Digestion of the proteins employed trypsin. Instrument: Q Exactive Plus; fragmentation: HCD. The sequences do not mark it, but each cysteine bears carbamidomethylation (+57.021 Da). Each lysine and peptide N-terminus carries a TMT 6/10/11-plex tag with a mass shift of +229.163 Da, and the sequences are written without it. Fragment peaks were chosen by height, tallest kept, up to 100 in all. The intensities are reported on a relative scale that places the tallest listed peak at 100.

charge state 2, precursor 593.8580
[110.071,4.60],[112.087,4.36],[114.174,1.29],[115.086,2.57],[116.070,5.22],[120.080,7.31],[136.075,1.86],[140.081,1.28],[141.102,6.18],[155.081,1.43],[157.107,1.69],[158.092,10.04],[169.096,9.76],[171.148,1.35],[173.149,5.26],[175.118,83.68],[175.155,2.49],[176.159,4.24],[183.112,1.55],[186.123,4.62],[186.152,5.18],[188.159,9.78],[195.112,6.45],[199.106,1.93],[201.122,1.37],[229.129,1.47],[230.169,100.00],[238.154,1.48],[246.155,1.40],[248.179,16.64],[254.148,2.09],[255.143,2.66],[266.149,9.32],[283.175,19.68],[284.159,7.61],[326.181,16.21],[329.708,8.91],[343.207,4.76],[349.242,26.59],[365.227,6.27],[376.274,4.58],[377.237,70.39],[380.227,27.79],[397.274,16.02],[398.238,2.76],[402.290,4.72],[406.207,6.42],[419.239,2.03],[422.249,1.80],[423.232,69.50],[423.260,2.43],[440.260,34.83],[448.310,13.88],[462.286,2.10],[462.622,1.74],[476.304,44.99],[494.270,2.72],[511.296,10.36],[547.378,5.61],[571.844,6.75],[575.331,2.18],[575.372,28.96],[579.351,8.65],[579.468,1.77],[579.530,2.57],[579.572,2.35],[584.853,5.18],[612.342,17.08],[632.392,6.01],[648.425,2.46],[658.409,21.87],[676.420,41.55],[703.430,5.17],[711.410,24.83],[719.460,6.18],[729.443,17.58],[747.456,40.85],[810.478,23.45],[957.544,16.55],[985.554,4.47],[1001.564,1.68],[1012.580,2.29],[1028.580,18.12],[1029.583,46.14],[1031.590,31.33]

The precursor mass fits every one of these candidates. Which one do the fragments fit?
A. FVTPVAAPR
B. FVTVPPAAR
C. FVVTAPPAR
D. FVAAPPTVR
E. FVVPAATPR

Candidate C. b and y ions matched to peaks: 6 for A, 8 for B, 13 for C, 5 for D and 7 for E.

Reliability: 0.99
Peak annotations:
175.118 y1+
246.155 y2+
343.207 y3+
440.260 y4+
511.296 y5+
612.342 y6+
711.410 y7+
810.478 y8+
377.237 b1+
476.304 b2+
575.372 b3+
676.420 b4+
747.456 b5+
157.107 y1-H2O+
158.092 y1-NH3+
229.129 y2-NH3+
326.181 y3-NH3+
422.249 y4-H2O+
423.232 y4-NH3+
494.270 y5-NH3+
658.409 b4-H2O+
729.443 b5-H2O+
349.242 a1+
448.310 a2+
547.378 a3+
648.425 a4+
719.460 a5+
584.853 prec-H2O++
141.102 int AP-CO
169.096 int AP
183.112 int VT-H2O
195.112 int PP
201.122 int VT
266.149 int APP
112.087 imm. R-NH3
120.080 imm. F
230.169 whole tag